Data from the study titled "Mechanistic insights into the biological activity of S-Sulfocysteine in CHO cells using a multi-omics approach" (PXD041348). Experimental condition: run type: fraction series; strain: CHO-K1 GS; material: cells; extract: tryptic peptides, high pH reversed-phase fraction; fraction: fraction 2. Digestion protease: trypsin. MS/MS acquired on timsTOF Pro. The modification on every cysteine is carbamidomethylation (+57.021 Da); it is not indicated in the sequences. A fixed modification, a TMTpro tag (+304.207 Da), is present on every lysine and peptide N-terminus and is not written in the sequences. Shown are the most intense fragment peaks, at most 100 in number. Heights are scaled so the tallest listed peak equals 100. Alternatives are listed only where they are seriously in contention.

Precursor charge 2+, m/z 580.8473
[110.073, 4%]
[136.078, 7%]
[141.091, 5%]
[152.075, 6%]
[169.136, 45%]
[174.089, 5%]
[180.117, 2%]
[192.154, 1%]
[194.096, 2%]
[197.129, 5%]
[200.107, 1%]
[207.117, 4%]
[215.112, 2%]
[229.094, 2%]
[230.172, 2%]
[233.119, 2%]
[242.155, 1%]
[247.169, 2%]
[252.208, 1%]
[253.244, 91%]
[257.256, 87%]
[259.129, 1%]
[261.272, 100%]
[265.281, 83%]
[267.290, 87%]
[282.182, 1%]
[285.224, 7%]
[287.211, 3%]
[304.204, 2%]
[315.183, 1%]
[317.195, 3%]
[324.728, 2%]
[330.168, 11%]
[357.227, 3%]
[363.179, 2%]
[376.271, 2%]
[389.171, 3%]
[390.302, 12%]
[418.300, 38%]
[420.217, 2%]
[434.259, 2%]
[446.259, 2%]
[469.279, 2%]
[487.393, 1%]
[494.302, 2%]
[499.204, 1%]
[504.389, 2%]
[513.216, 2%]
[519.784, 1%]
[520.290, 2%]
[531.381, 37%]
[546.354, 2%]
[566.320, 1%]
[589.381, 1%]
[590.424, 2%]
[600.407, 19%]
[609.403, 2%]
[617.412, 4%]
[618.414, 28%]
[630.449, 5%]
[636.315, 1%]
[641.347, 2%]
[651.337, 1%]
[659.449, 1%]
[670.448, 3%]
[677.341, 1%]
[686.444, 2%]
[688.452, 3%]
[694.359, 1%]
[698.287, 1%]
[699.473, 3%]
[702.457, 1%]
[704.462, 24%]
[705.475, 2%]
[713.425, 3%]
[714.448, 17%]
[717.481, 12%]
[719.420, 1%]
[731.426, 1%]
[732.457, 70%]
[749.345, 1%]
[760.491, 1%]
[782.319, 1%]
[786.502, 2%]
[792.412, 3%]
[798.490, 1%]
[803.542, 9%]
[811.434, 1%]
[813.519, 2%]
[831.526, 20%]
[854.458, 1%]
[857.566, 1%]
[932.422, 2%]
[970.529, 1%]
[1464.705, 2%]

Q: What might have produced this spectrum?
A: IISNVPVD
ID confidence: strong, 95%

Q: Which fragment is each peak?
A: 330.168: y3, 418.300: b1, 531.381: b2, 618.414: b3, 732.457: b4, 831.526: b5, 600.407: b3-H2O, 714.448: b4-H2O, 813.519: b5-H2O, 390.302: a1, 590.424: a3, 704.462: a4